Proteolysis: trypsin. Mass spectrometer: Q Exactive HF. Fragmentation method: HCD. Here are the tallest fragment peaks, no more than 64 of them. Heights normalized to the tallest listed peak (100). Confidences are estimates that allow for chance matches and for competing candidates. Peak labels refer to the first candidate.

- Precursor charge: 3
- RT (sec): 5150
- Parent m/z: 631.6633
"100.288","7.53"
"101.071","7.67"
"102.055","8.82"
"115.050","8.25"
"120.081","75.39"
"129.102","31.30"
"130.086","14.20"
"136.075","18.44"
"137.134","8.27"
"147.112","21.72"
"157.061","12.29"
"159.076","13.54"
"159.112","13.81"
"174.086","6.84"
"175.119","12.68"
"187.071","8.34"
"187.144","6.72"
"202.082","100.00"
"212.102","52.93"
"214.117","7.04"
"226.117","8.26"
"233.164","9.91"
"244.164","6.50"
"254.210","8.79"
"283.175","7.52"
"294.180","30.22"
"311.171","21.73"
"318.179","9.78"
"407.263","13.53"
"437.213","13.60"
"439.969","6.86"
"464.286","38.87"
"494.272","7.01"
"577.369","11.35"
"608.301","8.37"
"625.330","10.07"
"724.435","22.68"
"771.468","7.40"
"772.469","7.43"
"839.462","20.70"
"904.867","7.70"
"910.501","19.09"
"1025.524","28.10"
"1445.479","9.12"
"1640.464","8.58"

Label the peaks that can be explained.
202.082 -> b_2; 120.081 -> immonium F; 212.102 -> internal PN; 464.286 -> y_4; 129.102 -> y_1-H2O; 294.180 -> y_2; 1025.524 -> y_9; 724.435 -> y_6; 311.171 -> internal PNV; 147.112 -> y_1; 839.462 -> y_7; 910.501 -> y_8; 130.086 -> y_1-NH3; 159.076 -> internal DA-CO; 407.263 -> y_3; 577.369 -> y_5; 625.330 -> b_6; 318.179 -> internal FLG; 608.301 -> b_6-NH3; 187.071 -> internal DA; 214.117 -> internal NV; 174.086 -> a_2

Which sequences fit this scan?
{"SNLPNVGSVDADFLGLFK": "99%"}

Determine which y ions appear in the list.
y1, y2, y3, y4, y5, y6, y7, y8 and y9.

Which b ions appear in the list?
b2 and b6.